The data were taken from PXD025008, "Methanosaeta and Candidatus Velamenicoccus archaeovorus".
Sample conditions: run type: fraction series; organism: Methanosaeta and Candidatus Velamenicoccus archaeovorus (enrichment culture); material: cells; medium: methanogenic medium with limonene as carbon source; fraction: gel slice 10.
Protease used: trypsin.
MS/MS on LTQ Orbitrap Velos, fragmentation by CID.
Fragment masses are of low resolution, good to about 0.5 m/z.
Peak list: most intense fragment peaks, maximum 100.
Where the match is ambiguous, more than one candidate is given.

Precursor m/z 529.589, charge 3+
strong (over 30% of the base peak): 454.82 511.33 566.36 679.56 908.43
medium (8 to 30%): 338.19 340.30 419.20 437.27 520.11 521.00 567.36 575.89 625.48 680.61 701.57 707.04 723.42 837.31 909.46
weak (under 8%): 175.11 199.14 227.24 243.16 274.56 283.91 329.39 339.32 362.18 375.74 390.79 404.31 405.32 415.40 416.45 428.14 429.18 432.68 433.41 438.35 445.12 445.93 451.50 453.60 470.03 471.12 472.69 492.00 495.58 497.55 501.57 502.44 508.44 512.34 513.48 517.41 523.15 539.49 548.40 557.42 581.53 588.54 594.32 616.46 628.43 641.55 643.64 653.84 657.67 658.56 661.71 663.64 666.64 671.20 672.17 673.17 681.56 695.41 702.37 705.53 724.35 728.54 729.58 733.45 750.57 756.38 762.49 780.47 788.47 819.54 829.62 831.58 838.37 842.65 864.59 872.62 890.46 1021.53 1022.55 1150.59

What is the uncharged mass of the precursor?
Multiplying (m/z − 1.00728) by 3 gives a neutral mass of 1585.745 Da.

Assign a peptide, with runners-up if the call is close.
FVM(ox)EAEGGAIEVYR
Estimated confidence: very strong
Close rivals: none found

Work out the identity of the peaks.
mz,ion
175.11,y1
338.19,y2
437.27,y3
566.36,y4
283.91,y4^2+
679.56,y5
340.30,y5^2+
375.74,y6^2+
404.31,y7^2+
497.55,y9^2+
671.20,y12^2+
594.32,b5
723.42,b6
780.47,b7
390.79,b7^2+
837.31,b8
908.43,b9
454.82,b9^2+
1021.53,b10
511.33,b10^2+
1150.59,b11
575.89,b11^2+
625.48,b12^2+
707.04,b13^2+
548.40,y4-H2O
890.46,b9-H2O
502.44,b10-H2O^2+
616.46,b12-H2O^2+
419.20,b8^2+ or y3-H2O
438.35,y3 13C
567.36,y4 13C
680.61,y5 13C
724.35,b6 13C
838.37,b8 13C
909.46,b9 13C
1022.55,b10 13C